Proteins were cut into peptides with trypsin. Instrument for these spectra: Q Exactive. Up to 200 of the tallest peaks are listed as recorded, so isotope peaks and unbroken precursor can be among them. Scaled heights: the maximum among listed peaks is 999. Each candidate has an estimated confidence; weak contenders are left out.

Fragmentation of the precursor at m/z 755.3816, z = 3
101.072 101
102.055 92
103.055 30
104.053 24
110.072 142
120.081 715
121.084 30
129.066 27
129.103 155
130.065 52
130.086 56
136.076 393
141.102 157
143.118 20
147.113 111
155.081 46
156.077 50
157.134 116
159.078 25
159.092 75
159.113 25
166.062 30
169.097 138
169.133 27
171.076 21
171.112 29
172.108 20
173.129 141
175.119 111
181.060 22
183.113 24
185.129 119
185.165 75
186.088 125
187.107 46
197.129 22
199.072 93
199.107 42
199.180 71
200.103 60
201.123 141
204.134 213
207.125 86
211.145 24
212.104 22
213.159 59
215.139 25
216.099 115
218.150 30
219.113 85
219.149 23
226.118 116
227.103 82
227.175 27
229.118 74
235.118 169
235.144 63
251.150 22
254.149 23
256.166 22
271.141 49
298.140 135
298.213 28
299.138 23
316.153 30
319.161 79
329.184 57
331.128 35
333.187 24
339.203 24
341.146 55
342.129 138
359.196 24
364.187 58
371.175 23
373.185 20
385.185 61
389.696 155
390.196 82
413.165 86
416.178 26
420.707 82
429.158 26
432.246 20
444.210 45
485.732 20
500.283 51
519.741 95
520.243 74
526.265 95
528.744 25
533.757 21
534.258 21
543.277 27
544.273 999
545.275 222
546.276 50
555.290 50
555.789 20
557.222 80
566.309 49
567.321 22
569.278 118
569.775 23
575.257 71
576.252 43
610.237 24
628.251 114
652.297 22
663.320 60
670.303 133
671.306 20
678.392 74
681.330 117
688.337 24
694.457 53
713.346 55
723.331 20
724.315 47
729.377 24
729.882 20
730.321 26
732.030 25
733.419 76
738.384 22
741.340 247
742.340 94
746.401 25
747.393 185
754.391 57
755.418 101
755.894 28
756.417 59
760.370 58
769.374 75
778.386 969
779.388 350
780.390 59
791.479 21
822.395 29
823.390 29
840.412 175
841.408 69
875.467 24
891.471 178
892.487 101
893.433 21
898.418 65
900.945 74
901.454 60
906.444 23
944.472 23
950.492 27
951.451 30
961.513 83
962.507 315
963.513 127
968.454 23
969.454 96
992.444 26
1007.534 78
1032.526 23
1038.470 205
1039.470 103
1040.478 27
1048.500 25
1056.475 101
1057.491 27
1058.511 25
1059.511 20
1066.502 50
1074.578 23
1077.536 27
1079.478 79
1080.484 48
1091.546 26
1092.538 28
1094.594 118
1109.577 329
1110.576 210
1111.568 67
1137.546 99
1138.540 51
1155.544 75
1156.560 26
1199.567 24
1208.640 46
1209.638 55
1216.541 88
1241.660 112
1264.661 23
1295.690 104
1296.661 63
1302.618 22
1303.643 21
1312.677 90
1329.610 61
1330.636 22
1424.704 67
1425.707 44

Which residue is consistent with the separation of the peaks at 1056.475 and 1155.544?
The spacing of 99.069 matches valine (V), whose residue mass is 99.068.

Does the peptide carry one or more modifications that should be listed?
No modification to report.

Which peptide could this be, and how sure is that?
APEDSQLVESVFALPHPQDGK - firm, 98%

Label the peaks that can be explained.
y5: 544.273
y7: 778.386
Imm-F: 120.081
y7 M+1: 779.388
y10: 1109.577
y9: 962.507
b7: 741.340
y5 M+1: 545.275
y2: 204.134
y10 M+1: 1110.576
b10-H2O: 1038.470
y8: 891.471
b8: 840.412
int(PH): 235.118
a2: 141.102
y1-H2O: 129.103
y7(2+): 389.696
Imm-H: 110.072
int(VE-CO): 201.123
int(PED): 342.129
b2: 169.097
b3: 298.140
int(PEDSQL): 670.303
y9 M+1: 963.513
int(AL): 185.129
y6: 681.330
int(PQ): 226.118
int(AL-CO): 157.134
int(SQ): 216.099
b6: 628.251
y1: 147.113
y12: 1295.690
b10-H2O M+1: 1039.470
Imm-Q: 101.072
b10: 1056.475
b11-H2O: 1137.546
b9: 969.454
y5-H2O: 526.265
b7 M+1: 742.340
Imm-E: 102.055
int(PH-CO): 207.125
b4: 413.165
int(FA): 219.113
y7(2+) M+1: 390.196
int(PE): 227.103
int(PEDSQ): 557.222
y3: 319.161
b11: 1155.544
int(LV-CO): 185.165
b17-NH3(2+): 900.945
int(VE): 229.118
int(PHPQD): 575.257
b8 M+1: 841.408
y13: 1424.704
y6-H2O: 663.320
b17-NH3(2+) M+1: 901.454
y7 M+2: 780.390
int(LV): 213.159
y7-H2O: 760.370
int(SQL): 329.184
y1-NH3: 130.086
a7: 713.346
y11 M+1: 1209.638
int(PQD): 341.146
b11-H2O M+1: 1138.540
y10(2+): 555.290
y5 M+2: 546.276
b7-NH3: 724.315
y2-NH3: 187.107
y11: 1208.640
int(DSQL): 444.210
y13 M+1: 1425.707
int(PE-CO): 199.107
Imm-F M+1: 121.084
b9-H2O: 951.451
b8-H2O: 822.395
y10-NH3: 1092.538
b10-H2O M+2: 1040.478
int(PEDS): 429.158
int(LP): 211.145
b6-H2O: 610.237
b12: 1302.618
b7-H2O: 723.331
y10(2+) M+1: 555.789
int(PEDSQL) M+1: 671.306

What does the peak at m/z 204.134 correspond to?
m/z: 204.134 | Ion: y2 | Description: the last 2 residues (GK), charge 1+

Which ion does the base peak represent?
m/z 544.273 is identified as y5, representing the last 5 residues (PQDGK), charge 1+.

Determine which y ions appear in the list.
y1, y2, y3, y5, y6, y7, y8, y9, y10, y11, y12 and y13.